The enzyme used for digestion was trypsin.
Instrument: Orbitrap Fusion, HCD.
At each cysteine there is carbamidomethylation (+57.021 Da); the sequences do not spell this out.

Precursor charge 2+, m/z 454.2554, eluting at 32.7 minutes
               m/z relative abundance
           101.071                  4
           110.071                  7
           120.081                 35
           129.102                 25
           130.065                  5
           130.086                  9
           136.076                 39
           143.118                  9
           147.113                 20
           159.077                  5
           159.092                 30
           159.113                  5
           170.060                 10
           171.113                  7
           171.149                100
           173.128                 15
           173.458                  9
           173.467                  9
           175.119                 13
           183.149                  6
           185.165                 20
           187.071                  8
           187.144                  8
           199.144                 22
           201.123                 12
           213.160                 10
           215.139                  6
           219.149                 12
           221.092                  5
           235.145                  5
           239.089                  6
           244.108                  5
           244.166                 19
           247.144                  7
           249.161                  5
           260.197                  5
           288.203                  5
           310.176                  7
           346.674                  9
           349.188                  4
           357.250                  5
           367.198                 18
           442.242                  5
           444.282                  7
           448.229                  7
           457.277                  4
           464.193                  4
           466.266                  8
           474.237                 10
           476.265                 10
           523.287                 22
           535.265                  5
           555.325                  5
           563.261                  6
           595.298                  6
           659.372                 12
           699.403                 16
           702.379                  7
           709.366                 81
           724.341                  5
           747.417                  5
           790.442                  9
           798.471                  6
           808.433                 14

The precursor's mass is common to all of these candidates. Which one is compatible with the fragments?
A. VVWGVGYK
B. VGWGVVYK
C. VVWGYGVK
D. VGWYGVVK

Choice A (VVWGVGYK). For the b and y ions, the match counts are 9 for A, 3 for B, 7 for C and 3 for D.

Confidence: 0.99
Peak labels:
129.102 → y1-18
130.086 → y1-17
136.076 → imm Y
147.113 → y1
159.092 → imm W
171.149 → a2
199.144 → b2
221.092 → int(GY)
244.108 → int(WG)
310.176 → y2
346.674 → y6-17^2+
349.188 → y3-18
367.198 → y3
442.242 → b4
466.266 → y4
523.287 → y5
709.366 → y6
808.433 → y7